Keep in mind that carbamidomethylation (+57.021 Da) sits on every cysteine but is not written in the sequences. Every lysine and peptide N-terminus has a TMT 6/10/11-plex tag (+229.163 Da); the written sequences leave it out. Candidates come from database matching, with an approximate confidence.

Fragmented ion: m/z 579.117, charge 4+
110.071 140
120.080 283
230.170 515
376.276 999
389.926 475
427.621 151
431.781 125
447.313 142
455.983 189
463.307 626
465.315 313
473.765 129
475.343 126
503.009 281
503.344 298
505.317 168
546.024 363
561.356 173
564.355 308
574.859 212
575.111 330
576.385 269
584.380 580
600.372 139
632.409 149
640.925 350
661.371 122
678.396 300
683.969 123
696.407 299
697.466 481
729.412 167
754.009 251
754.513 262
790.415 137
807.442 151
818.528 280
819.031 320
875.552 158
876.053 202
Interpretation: KPLRVDLILENTSK
Chance of being right: 99%
Runners-up: -
Mods: only the fixed ones | Formula: C96[13C]12H188N23[15N]3O28 | Theoretical neutral mass: 2312.4400 Da | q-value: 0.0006 | Protein: Ribosome biogenesis protein NOP53 (NOP53, Q9NZM5) | Taxon: Homo sapiens | Measured neutral mass: 2312.439 Da | Residues the ladder does not order: K1-D6
Peak identities: 376.276 y1 | 463.307 y2 | 584.380 b6++ | 230.170 intact tag | 697.466 b8++ | 389.926 b6+++ | 546.024 b10+++ | 640.925 b7++ | 575.111 precursor-NH3++++ isotope | 819.031 b10++ isotope | 465.315 b8+++ | 564.355 y3 | 678.396 y4 | 503.344 b9+++ isotope | 503.009 b9+++ | 818.528 b10++ | 754.513 b9++ isotope | 754.009 b9++ | 574.859 precursor-NH3++++ | 876.053 b11++ isotope | 875.552 b11++ | 427.621 b7+++ | 807.442 y5 | 632.409 b7-NH3++ | 790.415 y5-NH3 | 661.371 y4-NH3

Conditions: The sample was sourced from Homo sapiens. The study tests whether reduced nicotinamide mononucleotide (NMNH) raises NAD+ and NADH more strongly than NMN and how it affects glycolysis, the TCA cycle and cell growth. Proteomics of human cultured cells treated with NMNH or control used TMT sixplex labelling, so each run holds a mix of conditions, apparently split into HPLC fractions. Sample details: material: cultured cells. Proteolytic enzyme: trypsin. The mass spectrometer used was Orbitrap Fusion Lumos, with HCD as the fragmentation method.